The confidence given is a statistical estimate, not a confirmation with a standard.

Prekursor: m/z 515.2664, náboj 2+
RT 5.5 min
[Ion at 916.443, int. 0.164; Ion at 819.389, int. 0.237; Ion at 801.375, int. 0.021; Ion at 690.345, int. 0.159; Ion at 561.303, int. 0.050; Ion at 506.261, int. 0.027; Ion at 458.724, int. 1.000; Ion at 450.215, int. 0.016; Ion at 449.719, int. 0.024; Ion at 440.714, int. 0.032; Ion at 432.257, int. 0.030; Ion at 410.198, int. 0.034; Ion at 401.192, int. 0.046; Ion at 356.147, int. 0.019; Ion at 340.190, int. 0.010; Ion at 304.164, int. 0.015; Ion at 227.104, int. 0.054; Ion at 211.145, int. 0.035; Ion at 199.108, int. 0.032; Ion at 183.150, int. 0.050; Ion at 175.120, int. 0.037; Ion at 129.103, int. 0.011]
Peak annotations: 175.12 [y1], 304.16 [y2], 432.26 [y3], 561.30 [y4], 690.35 [y5], 819.39 [y6], 410.20 [y6^2], 916.44 [y7], 458.72 [y7^2], 211.15 [b2], 340.19 [b3], 801.38 [y6-H2O], 401.19 [y6-H2O^2], 449.72 [y7-H2O^2], 450.22 [y7-NH3^2], 183.15 [a2], 506.26 [parent-H2O^2], 199.11 [int PE-CO], 227.10 [int PE], 356.15 [int PEE]
Peptide candidates:
1) LPEEEKER [0.99]
Mods: none
Chemical formula: C43H72N12O17
Calculated mass: 1028.5138 Da
Mass error: +4.3 ppm
Matched intensity: 98%
From protein: VWA containing CoxE protein (DEACI_0221, A0A8S0W9V6)
Residues: 125-132
Neutral mass: 1028.518 Da

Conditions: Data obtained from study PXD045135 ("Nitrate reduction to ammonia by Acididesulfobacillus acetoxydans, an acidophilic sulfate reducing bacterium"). Sample source (organism): Acididesulfobacillus acetoxydans. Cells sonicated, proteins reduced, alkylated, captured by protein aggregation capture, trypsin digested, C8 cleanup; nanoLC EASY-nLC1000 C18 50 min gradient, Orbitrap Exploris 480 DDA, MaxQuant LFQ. Conditions of this sample: strain: DSM 29876; material: cells; medium: anoxic basal medium with glycerol and yeast extract; time: mid-exponential phase; treatment: nitrate as electron acceptor (20 mM nitrate). Proteins were subjected to digestion with trypsin. Instrument: Orbitrap Exploris 480; fragmentation: HCD.